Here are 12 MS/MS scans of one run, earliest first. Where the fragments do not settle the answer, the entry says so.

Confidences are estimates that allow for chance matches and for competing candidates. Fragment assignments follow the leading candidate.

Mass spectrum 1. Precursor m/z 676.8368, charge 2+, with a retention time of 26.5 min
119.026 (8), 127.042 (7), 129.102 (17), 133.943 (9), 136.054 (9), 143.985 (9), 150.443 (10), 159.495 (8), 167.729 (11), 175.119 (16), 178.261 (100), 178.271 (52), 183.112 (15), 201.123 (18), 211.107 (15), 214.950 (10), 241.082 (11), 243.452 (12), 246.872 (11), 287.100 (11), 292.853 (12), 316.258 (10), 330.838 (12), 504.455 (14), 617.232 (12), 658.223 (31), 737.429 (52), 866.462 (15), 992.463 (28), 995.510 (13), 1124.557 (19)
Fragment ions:
y7: 737.429
y8 +E: 866.462
y9 +E: 995.510
y10 +E: 1124.557
y1-H2O: 129.102
b2-H2O: 211.107
a2: 201.123
Best candidate: EVEEEPGVHSLK (90%)
PTMs: none
Elemental formula: C58H93N15O22
Share of listed intensity explained: 26%

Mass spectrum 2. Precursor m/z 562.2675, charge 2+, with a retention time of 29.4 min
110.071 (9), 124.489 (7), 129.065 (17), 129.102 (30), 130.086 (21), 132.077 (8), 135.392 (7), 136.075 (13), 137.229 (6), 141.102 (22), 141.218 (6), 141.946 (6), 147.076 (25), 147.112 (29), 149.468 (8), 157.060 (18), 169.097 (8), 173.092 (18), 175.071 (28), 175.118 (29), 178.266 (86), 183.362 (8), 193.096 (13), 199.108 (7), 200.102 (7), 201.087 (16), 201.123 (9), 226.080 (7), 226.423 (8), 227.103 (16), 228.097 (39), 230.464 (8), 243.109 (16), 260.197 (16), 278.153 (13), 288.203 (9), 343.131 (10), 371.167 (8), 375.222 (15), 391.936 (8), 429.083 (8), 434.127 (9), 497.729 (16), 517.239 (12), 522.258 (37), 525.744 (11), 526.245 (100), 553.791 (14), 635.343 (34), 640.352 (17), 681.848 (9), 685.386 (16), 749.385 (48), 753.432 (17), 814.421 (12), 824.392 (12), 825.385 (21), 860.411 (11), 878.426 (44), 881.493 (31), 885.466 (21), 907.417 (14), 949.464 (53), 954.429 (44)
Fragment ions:
y1 +K: 147.112
y2 +L: 260.197
y3 +D: 375.222
y4 +M[Oxidation]: 522.258
y5 +I: 635.343
y6 +N: 749.385
y7 +E: 878.426
y8 +A: 949.464
b2 +SS: 175.071
y1-H2O: 129.102
y1-NH3: 130.086
y6-CH4SO: 685.386
y7-H2O: 860.411
y8-CH4SO: 885.466
b2-H2O: 157.060
b3-H2O: 228.097
a2: 147.076
Best candidate: SSAENIM[Oxidation]DLK (99%)
PTMs: oxidation on M7
Elemental formula: C45H78N12O19S
Share of listed intensity explained: 39%

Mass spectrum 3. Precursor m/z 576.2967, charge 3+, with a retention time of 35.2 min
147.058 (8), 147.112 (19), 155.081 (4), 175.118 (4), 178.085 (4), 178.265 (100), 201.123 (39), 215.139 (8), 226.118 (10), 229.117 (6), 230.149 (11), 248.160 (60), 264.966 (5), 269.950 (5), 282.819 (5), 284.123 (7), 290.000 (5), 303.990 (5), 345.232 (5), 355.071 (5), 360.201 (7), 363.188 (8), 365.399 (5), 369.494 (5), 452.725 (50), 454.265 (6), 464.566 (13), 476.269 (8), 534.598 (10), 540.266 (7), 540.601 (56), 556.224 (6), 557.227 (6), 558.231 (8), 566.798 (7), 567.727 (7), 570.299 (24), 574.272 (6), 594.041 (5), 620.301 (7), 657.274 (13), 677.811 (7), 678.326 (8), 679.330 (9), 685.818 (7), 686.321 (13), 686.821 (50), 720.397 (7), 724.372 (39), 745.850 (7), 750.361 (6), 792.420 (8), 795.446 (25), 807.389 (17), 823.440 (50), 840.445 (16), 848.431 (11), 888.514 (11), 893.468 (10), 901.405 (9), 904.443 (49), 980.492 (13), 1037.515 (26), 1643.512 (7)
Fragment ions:
y1 +K: 147.112
y6: 750.361
y7 +G: 807.389
y8 +P: 904.443
y8^2+: 452.725
b6: 570.299
b8 +PG: 724.372
b9 +V: 823.440
y8-CH4SO: 840.445
a9: 795.446
PGE internal: 284.123
Best candidate: RAEGVGPGVPGEVEM[Oxidation]VK (90%)
PTMs: oxidation on M15
Elemental formula: C73H123N21O25S
Share of listed intensity explained: 31%

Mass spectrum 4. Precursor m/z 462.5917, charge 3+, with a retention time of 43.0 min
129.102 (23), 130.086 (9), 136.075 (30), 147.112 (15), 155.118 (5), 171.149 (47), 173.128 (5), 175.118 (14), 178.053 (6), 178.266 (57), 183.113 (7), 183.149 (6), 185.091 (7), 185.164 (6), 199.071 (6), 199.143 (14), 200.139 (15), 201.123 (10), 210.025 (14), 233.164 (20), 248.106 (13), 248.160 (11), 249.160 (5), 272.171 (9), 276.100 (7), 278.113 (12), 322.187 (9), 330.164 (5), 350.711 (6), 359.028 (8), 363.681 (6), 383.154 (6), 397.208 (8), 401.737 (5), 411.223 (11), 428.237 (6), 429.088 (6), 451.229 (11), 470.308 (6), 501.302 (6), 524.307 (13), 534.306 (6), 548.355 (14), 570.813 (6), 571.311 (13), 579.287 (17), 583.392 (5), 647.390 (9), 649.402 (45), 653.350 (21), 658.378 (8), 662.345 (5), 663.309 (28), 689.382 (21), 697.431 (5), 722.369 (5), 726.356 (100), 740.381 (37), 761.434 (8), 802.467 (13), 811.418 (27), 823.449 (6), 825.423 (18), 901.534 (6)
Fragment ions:
y1 +K: 147.112
y6: 689.382
y7 +L: 802.467
y7^2+: 401.737
y8 +V: 901.534
y1-H2O: 129.102
y1-NH3: 130.086
y10-H2O^2+: 570.813
y10-NH3^2+: 571.311
a2: 200.139
Best candidate: NLQEVLGEDKLK (90%)
PTMs: none
Elemental formula: C60H104N16O21
Share of listed intensity explained: 14%

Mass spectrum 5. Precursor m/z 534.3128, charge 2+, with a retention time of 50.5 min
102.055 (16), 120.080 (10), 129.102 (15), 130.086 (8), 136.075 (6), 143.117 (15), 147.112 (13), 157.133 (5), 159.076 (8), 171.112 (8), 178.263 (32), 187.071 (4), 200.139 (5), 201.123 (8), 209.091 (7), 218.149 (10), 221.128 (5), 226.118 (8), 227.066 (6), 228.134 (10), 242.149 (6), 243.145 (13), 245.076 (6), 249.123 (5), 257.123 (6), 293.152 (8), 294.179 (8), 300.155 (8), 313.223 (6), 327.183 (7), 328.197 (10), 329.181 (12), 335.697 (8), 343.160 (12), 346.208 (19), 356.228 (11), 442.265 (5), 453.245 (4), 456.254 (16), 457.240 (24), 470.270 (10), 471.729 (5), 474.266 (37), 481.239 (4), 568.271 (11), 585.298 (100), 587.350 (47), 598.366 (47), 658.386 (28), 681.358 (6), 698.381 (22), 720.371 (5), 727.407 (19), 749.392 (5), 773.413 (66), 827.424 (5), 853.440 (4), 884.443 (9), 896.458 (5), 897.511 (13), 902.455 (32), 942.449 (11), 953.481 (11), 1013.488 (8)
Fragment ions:
y6: 598.366
y7 +E: 727.407
y9 +GL: 897.511
b2 +GL: 171.112
b3 +G: 228.134
a2: 143.117
a3: 200.139
E immonium: 102.055
Best candidate: GLGLEPAALAR (90%)
PTMs: none
Elemental formula: C47H82N14O14
Share of listed intensity explained: 15%
Likely interfering peptide: NKLNDLEDALQQAK (3+, m/z 533.95): y1 147.112, y2 218.149, b2 243.145, y3 346.208, b3 356.228, b4 470.270, y4 474.266, b5 585.298, y5 587.350, y6 658.386, b6 698.381, y7 773.413, b7 827.424, y8 902.455, b8 942.449, b9 1013.488

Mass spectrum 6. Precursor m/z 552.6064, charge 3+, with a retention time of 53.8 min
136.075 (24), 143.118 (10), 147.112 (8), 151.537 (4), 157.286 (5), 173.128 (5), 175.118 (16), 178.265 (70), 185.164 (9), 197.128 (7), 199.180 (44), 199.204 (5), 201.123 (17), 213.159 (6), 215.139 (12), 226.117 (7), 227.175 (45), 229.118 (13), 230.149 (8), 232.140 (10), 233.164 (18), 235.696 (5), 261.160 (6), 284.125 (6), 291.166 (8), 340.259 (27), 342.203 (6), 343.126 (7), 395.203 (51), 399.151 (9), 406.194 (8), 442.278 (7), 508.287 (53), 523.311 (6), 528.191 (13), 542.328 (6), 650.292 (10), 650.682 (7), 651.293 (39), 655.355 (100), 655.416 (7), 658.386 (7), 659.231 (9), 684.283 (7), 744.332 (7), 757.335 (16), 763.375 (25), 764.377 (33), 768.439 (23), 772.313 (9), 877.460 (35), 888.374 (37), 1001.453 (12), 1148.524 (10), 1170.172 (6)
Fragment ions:
y1 +R: 175.118
y2 +G: 232.140
y3 +Y: 395.203
y4 +I: 508.287
y5 +F: 655.355
y6 +L: 768.439
b2 +TK: 230.149
b7: 757.335
b8 +M: 888.374
b9 +L: 1001.453
b10 +F: 1148.524
PAD internal: 284.125
PADD internal: 399.151
PADDE internal: 528.191
PADDEM internal: 659.231
Y immonium: 136.075
Best candidate: TKPADDEMLFIYGR (99%)
PTMs: none
Elemental formula: C74H114N18O23S
Share of listed intensity explained: 41%

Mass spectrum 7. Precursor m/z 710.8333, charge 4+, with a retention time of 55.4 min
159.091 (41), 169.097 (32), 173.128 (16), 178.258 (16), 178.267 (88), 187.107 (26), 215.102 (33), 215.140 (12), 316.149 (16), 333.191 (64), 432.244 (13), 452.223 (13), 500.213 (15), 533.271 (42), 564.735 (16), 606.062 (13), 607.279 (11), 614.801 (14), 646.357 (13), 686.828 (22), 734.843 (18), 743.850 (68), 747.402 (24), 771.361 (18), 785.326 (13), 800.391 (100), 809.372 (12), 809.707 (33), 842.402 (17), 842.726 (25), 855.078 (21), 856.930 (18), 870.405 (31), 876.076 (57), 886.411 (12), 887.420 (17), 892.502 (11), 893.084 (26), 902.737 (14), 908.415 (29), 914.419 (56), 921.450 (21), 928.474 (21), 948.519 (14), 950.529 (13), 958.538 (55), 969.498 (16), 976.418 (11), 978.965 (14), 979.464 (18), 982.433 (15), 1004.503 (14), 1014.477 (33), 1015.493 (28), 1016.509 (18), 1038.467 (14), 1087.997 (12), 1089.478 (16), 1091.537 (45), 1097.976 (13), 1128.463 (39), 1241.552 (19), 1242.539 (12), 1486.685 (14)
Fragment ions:
y2 +WK: 333.191
y4 +AE: 533.271
y5 +I: 646.357
y6 +T: 747.402
y9 +DAA: 1004.503
y10 +S: 1091.537
y11^2+ +H: 614.801
y13^2+ +SG: 686.828
y14 +N: 1486.685
y14^2+: 743.850
y15^2+ +I: 800.391
y16^2+ +L: 856.930
y17^2+ +E: 921.450
y18^2+ +D: 978.965
y19^2+ +A: 1014.477
y20^2+ +M[Oxidation]: 1087.997
y21^3+ +H: 771.361
y22^3+ +N: 809.372
y23^3+ +V: 842.402
y24^3+ +T: 876.076
y25^3+ +D: 914.419
b2 +VD: 215.102
b3 +T: 316.149
b9^2+: 500.213
b10 +E: 1128.463
b10^2+: 564.735
b11 +L: 1241.552
b13^2+ +IN: 734.843
b18^2+: 976.418
b21^2+ +AAT: 1097.976
b20-H2O^2+: 1038.467
b21-NH3^2+: 1089.478
a2: 187.107
TI internal: 215.140
TVNH internal: 452.223
W immonium: 159.091
y22^3+ M+1: 809.707
y18^2+ M+1: 979.464
Best candidate: VDTVNHM[Oxidation]ADELINSGHSDAATIAEWK (99%)
PTMs: oxidation on M7
Elemental formula: C120H186N34O44S
Share of listed intensity explained: 64%

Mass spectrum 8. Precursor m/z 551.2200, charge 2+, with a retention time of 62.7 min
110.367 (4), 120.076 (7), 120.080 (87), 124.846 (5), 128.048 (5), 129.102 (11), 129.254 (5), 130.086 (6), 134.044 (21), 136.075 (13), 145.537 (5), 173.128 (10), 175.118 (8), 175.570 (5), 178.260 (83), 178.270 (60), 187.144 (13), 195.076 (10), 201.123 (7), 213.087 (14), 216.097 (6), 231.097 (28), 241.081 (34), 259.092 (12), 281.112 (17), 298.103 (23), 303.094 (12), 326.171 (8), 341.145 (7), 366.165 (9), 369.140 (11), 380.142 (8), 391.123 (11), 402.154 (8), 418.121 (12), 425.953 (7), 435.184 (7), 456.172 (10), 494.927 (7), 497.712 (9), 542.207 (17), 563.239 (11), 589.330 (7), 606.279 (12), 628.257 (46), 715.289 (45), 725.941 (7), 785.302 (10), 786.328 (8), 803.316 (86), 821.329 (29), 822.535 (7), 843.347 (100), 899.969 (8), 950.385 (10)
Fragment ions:
y7: 843.347
b2 +EE: 259.092
b2-H2O: 241.081
a2: 231.097
prec-H2O^2+: 542.207
Best candidate: EEMDHAPLC[Carbamidomethyl] (60%); or another sequence or form (40%)

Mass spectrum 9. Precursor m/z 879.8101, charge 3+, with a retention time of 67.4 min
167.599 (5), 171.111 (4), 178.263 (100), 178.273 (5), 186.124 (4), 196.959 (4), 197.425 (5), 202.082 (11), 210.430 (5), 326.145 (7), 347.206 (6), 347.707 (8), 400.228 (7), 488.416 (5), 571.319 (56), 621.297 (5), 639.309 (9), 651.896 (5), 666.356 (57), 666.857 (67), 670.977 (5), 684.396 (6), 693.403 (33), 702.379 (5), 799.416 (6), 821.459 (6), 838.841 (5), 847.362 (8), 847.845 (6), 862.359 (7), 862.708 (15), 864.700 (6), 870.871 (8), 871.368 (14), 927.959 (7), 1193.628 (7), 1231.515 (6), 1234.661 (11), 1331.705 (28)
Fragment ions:
y4: 400.228
y7 +PPV: 693.403
y7^2+: 347.206
y8 +Q: 821.459
y12: 1234.661
y13 +P: 1331.705
y13^2+: 666.356
b8: 799.416
b12: 1193.628
PPTSQQ internal: 639.309
y13^2+ M+1: 666.857
Best candidate: LLEGSLGEPTPVLPPTSQQPPVGAPR (90%)
PTMs: none
Elemental formula: C118H193N31O37
Share of listed intensity explained: 42%

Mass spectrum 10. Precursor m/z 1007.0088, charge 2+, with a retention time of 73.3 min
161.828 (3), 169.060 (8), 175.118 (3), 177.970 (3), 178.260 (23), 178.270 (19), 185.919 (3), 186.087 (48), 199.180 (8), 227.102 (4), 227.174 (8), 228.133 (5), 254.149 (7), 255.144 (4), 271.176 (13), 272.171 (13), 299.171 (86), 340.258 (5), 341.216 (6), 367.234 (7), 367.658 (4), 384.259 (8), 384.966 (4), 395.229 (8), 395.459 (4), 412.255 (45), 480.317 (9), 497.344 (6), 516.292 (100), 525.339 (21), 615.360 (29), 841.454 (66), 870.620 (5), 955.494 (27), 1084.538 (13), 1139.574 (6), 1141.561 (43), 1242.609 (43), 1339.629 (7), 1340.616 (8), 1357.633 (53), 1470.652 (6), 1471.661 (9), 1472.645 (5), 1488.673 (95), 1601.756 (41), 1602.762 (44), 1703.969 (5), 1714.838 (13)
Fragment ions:
y1 +R: 175.118
y2 +P: 272.171
y4 +PF: 516.292
y5 +V: 615.360
y7 +PE: 841.454
y8 +N: 955.494
y9 +E: 1084.538
y10 +G: 1141.561
y11 +T: 1242.609
y12 +D: 1357.633
y13 +M: 1488.673
y14 +I: 1601.756
y15 +L: 1714.838
b2 +AN: 186.087
b3 +I: 299.171
b4 +L: 412.255
b5 +I: 525.339
y2-NH3: 255.144
y12-H2O: 1339.629
y12-NH3: 1340.616
y13-H2O: 1470.652
y13-NH3: 1471.661
b2-NH3: 169.060
b4-NH3: 395.229
a3: 271.176
a4: 384.259
a5: 497.344
IL-CO internal: 199.180
PE internal: 227.102
IL internal: 227.174
NI internal: 228.133
ILI internal: 340.258
NIL internal: 341.216
y14 M+1: 1602.762
Best candidate: ANILIMDTGENPEVPFPR (99%)
PTMs: none
Elemental formula: C89H141N23O28S
Share of listed intensity explained: 89%

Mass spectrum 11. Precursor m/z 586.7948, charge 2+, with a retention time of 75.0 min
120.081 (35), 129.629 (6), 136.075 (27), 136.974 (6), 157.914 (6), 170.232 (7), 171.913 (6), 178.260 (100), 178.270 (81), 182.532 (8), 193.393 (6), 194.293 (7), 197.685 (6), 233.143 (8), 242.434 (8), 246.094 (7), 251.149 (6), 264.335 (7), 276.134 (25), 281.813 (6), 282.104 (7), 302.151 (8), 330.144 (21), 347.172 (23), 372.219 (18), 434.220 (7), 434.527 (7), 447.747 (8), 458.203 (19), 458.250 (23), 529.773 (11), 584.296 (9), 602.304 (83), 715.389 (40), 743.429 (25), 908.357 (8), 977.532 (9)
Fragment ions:
y3 +PWR: 458.250
y5 +GS: 602.304
y6 +I: 715.389
b3 +[Gln->pyro-Glu]-QAF: 330.144
b4 +Q: 458.203
y5-H2O: 584.296
a3: 302.151
AFQ internal: 347.172
F immonium: 120.081
Best candidate: [Gln->pyro-Glu]-QAFQIGSPWR (90%)
PTMs: cyclisation to pyroglutamate on the N-terminus
Elemental formula: C55H77N15O14
Share of listed intensity explained: 38%

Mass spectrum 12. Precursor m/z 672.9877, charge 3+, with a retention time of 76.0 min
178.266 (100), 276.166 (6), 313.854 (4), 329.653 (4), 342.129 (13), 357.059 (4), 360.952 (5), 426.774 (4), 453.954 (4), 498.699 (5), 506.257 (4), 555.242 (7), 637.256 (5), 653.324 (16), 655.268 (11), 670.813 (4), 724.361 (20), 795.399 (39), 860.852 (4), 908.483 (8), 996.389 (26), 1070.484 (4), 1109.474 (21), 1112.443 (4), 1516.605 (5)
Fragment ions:
y2 +TR: 276.166
y4 +TE: 506.257
y5 +F: 653.324
y6 +A: 724.361
y7 +A: 795.399
y8 +I: 908.483
b6: 655.268
b9 +PED: 996.389
b9^2+: 498.699
b10 +L: 1109.474
b10^2+: 555.242
b6-H2O: 637.256
PED internal: 342.129
Best candidate: HIDDSSPEDLIAAFTETR (90%)
PTMs: none
Elemental formula: C86H133N23O33
Share of listed intensity explained: 55%

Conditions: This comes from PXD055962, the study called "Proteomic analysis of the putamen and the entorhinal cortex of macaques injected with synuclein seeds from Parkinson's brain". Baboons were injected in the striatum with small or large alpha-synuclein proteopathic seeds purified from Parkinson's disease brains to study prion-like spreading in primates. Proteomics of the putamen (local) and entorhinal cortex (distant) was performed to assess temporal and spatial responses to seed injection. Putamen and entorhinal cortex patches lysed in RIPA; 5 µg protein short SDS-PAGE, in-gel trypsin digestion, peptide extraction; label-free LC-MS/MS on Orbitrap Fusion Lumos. Recorded for this sample: organism: Papio (baboon). Digested with trypsin. The peptide ions were fragmented by HCD; the mass spectrometer was Orbitrap Fusion Lumos.